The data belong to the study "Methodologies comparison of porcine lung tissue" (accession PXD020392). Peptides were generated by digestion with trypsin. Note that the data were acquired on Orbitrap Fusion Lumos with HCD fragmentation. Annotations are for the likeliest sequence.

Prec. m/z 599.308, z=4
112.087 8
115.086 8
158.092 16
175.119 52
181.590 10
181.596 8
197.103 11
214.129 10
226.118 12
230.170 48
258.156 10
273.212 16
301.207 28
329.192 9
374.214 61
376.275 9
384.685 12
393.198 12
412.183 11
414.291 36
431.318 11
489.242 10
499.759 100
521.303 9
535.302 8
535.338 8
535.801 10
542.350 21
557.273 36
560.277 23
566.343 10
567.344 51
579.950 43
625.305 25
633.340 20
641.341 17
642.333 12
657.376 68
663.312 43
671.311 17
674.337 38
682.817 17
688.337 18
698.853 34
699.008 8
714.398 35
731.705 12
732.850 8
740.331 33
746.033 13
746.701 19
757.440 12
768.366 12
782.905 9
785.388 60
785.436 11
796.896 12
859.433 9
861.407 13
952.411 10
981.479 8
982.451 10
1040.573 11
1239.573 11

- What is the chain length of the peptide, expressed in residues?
  It has 20 residues.

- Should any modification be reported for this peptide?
  Yes, specifically a TMT 6/10/11-plex tag on the N-terminus.

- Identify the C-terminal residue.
  Arginine, symbol R.

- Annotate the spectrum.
  y1 +R 175.12
y3 +QA 374.21
y4 +D 489.24
y5 +A 560.28
y6 +Q 688.34
y7 +P 785.39
y7 2+ 393.20
y9 2+ +GR 499.76
y10 2+ +D 557.27
y12 2+ +PD 663.31
y16 3+ 579.95
b1 +[TMT6plex]-A 301.21
b2 +L 414.29
b3 +Q 542.35
b4 +D 657.38
b5 +G 714.40
b6 +A 785.44
b8 2+ +QR 535.30
b10 2+ +PD 641.34
b11 2+ +D 698.85
b17 3+ 674.34
y1-NH3 158.09
y6-NH3 671.31
y7-NH3 768.37
y7-NH3 2+ 384.69
y9-NH3 981.48
y13-NH3 2+ 732.85
y18-NH3 2+ 982.45
b13-NH3 2+ 796.90
a1 273.21
a6 757.44
int. GR 214.13
int. PQ 226.12
int. PQAD 412.18
Imm-R-NH3 112.09
cleaved tag 230.17
b8 2+ isotope 535.80

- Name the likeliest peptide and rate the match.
  [TMT6plex]-ALQDGAQRPDDGRPQADQAR [secure, 99%]